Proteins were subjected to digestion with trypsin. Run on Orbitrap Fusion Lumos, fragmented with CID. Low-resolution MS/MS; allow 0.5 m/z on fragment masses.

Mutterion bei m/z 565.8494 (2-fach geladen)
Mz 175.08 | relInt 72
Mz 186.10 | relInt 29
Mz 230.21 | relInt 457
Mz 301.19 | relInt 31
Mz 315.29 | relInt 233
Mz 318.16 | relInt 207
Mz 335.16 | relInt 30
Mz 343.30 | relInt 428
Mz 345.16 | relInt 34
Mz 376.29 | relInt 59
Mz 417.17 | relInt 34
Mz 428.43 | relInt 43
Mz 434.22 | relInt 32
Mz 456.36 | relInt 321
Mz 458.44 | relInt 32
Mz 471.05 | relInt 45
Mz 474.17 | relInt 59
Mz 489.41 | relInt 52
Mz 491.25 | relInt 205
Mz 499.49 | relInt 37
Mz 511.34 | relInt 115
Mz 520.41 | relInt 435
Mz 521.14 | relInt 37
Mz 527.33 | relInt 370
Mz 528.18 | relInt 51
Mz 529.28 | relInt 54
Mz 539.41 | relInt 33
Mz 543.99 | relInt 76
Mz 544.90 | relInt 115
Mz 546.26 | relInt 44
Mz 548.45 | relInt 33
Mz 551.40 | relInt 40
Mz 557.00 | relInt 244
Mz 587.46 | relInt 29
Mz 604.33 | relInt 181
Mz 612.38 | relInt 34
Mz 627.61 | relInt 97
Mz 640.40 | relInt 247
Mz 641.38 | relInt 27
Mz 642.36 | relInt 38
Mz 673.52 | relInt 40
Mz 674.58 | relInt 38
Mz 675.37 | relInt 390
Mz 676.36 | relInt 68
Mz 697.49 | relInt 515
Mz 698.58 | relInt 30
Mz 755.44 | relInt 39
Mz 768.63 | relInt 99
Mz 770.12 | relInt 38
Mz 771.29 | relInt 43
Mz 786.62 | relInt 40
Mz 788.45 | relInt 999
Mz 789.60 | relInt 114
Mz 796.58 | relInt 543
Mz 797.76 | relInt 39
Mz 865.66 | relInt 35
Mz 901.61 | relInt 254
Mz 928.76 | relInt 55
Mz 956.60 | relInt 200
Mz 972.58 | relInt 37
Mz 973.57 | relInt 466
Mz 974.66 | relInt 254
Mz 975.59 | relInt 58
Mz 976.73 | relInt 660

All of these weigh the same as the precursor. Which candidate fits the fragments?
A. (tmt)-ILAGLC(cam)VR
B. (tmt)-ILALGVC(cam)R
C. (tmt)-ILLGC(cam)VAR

Choose B, (tmt)-ILALGVC(cam)R.

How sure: near certain, 99%
Fragment assignments: [(175.08, "y1 +R"), (335.16, "y2 +C(cam)"), (434.22, "y3 +V"), (491.25, "y4 +G"), (604.33, "y5 +L"), (675.37, "y6 +A"), (788.45, "y7 +L"), (343.30, "b1 +(tmt)-I"), (456.36, "b2 +L"), (527.33, "b3 +A"), (640.40, "b4 +L"), (697.49, "b5 +G"), (796.58, "b6 +V"), (956.60, "b7 +C(cam)"), (318.16, "y2-NH3"), (417.17, "y3-NH3"), (474.17, "y4-NH3"), (315.29, "a1"), (428.43, "a2"), (499.49, "a3"), (768.63, "a6"), (557.00, "parent-H2O(2+)"), (528.18, "b3 isotope"), (641.38, "b4 isotope"), (676.36, "y6 isotope"), (698.58, "b5 isotope"), (789.60, "y7 isotope"), (797.76, "b6 isotope")]